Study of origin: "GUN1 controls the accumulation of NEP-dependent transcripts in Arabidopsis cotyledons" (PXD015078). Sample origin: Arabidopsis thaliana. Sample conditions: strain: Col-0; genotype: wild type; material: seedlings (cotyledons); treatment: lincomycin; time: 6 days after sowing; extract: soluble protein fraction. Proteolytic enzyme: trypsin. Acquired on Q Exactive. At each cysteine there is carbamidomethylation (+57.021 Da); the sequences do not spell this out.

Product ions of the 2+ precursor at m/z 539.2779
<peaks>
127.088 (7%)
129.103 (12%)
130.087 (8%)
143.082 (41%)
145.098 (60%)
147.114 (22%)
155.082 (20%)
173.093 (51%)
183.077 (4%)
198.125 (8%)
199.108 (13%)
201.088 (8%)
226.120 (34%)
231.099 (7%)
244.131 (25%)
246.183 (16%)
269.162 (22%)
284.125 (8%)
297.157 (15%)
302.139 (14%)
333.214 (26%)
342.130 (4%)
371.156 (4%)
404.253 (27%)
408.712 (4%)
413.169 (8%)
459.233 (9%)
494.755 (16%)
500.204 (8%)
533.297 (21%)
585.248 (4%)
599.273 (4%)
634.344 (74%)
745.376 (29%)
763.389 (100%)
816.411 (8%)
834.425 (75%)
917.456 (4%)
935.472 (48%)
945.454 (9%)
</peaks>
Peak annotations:
m/z 129.103: y_1-H2O
m/z 130.087: y_1-NH3
m/z 143.082: b_2
m/z 145.098: int(AT-CO)
m/z 147.114: y_1
m/z 155.082: int(AT-H2O)
m/z 173.093: int(AT)
m/z 183.077: int(AE-H2O)
m/z 201.088: int(AE)
m/z 226.120: b_3-H2O
m/z 231.099: int(ET)
m/z 244.131: b_3
m/z 246.183: y_2
m/z 284.125: int(TAE-H2O)
m/z 297.157: b_4-H2O
m/z 302.139: int(TAE)
m/z 333.214: y_3
m/z 404.253: y_4
m/z 408.712: y_8-H2O++
m/z 459.233: y_9-H2O++
m/z 494.755: y_10-H2O++
m/z 533.297: y_5
m/z 634.344: y_6
m/z 745.376: y_7-H2O
m/z 763.389: y_7
m/z 816.411: y_8-H2O
m/z 834.425: y_8
m/z 917.456: y_9-H2O
m/z 935.472: y_9
First choice: AATAETEASVK
Match confidence: 99%
Modified residues: none | Chemical formula: C44H76N12O19 | Stretches of unproven order: none